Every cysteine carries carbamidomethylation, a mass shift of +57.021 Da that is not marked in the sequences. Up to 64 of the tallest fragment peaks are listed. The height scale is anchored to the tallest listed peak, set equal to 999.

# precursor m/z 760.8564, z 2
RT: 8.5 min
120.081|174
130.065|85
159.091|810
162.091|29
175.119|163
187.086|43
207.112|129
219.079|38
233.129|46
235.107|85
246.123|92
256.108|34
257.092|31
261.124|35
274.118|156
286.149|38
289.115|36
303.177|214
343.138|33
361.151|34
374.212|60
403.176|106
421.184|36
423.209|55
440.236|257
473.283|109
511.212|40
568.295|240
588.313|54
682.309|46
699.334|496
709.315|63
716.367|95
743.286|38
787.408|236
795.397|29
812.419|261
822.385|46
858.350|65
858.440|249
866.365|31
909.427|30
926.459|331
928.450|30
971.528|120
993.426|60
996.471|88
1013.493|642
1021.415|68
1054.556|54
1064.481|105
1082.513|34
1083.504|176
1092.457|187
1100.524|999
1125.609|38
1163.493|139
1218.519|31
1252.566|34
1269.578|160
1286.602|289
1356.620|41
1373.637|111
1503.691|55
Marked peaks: 175.119 is y1 +R | 303.177 is y2 +Q | 440.236 is y3 +H | 568.295 is y4 +Q | 699.334 is y5 +M | 812.419 is y6 +L | 926.459 is y7 +N | 1013.493 is y8 +S | 1100.524 is y9 +S | 1286.602 is y10 +W | 1373.637 is y11 +S | 235.107 is b2 +FS | 421.184 is b3 +W | 286.149 is y2-NH3 | 423.209 is y3-NH3 | 682.309 is y5-NH3 | 795.397 is y6-NH3 | 909.427 is y7-NH3 | 996.471 is y8-NH3 | 1082.513 is y9-H2O | 1083.504 is y9-NH3 | 1269.578 is y10-NH3 | 1356.620 is y11-NH3 | 403.176 is b3-H2O | 207.112 is a2 | 246.123 is SW-CO internal | 256.108 is SW-H2O internal | 274.118 is SW internal | 289.115 is SSN internal | 343.138 is SWS-H2O internal | 361.151 is SWS internal | 120.081 is F immonium | 159.091 is W immonium
Best match: FSWSSNLMQHQR - 99%
Monoisotopic mass: 1519.6990 Da
Bonds covered: 11 of 11
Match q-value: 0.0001
Measured neutral mass: 1519.698 Da
Stretches of unproven order: none

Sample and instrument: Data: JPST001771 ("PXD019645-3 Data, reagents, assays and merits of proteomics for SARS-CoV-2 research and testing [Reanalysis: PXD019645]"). Cell lysates digested, peptides fractionated into many fractions (possibly stable isotope labelled), analysed by LC-MS/MS on an Orbitrap Fusion Lumos; reanalysed with MaxQuant. Recorded for this sample: material: cells. Digested with trypsin. Mass spectrometer used: Orbitrap Fusion Lumos.